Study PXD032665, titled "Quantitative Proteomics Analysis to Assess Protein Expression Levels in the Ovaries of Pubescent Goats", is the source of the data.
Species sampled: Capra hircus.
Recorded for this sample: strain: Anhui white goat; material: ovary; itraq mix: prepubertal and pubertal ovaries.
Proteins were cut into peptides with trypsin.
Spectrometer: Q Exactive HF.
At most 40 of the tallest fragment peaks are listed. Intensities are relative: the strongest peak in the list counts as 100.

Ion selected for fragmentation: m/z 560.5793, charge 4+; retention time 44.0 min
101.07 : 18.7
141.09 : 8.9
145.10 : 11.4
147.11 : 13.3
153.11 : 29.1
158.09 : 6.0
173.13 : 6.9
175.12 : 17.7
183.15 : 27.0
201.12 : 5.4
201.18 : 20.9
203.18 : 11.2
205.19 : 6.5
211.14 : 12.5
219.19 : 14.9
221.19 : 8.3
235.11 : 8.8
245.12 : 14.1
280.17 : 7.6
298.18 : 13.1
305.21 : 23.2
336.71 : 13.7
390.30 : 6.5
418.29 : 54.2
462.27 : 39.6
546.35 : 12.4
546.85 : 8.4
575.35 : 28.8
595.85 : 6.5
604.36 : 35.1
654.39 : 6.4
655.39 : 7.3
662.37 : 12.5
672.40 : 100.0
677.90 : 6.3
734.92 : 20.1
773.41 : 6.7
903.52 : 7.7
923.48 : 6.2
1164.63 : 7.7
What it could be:
1. [iTRAQ8plex]-LQGGK[iTRAQ8plex]DFNVPLSISR (99%)
PTMs: an iTRAQ 8-plex tag on the N-terminus and an iTRAQ 8-plex tag on K5
Molecular formula: C86[13C]14H167N27[15N]2O28
Calculated monoisotopic mass: 2238.2946 Da
Error: -2.9 ppm
Precursor neutral mass: 2238.288 Da
Peak assignments: 175.12 = y1+, 462.27 = y4+, 575.35 = y5+, 672.40 = y6+, 336.71 = y6++, 418.29 = b1+, 546.35 = b2+, 546.85 = b5++, 604.36 = b6++, 677.90 = b7++, 734.92 = b8++, 158.09 = y1-NH3+, 245.12 = y2-NH3+, 654.39 = y6-H2O+, 655.39 = y6-NH3+, 595.85 = b6-NH3++, 390.30 = a1+, 173.13 = int. LS-CO, 183.15 = int. PL-CO, 201.12 = int. LS, 211.14 = int. PL, 280.17 = int. PLS-H2O, 298.18 = int. PLS, 662.37 = int. GGK[iTRAQ8plex]D, 101.07 = imm(Q)